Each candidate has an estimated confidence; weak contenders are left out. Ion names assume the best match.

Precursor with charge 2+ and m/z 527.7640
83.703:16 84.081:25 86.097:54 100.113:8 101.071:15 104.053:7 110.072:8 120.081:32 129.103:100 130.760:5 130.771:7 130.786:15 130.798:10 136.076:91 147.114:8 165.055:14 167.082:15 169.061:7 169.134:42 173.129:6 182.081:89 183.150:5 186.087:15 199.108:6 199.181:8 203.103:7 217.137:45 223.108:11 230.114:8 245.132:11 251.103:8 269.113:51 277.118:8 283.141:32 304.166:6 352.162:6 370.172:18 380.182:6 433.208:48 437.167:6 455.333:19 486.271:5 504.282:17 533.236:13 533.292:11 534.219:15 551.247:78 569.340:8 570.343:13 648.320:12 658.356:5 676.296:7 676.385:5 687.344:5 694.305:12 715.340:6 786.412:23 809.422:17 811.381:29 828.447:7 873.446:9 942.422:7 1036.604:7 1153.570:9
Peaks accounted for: 84.081: K-NH3 immonium, 101.071: Q immonium, 120.081: F immonium, 136.076: Y immonium, 182.081: y1, 251.103: y2-H2O, 269.113: y2, 283.141: int(PGQ), 370.172: int(PGQS), 437.167: y4-NH3, 486.271: b4-H2O, 504.282: b4, 533.236: y5-H2O, 534.219: y5-NH3, 551.247: y5, 658.356: b6, 786.412: b7, 873.446: b8
Assignment: VKFEPGQSY [secure, 98%]
Elemental formula: C49H71N11O15 | Calculated monoisotopic mass: 1053.5131 Da | Precursor error: +0.3 ppm | Share of listed intensity explained: 44% | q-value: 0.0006 | Source protein: Collagen alpha-1(VI) chain (COL6A1, P12109) | Taxon: Homo sapiens | Measured neutral mass: 1053.513 Da

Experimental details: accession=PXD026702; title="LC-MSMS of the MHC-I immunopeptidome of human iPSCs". Sample: Homo sapiens. Sample details: strain: Fibro-iPSC; material: cells; treatment: interferon gamma; dose: 40 ng/mL; time: 72 hours; extract: MHC class I immunoprecipitation (W6/32). The peptides were analyzed without enzymatic digestion. What were the spectra measured on? Q Exactive HF.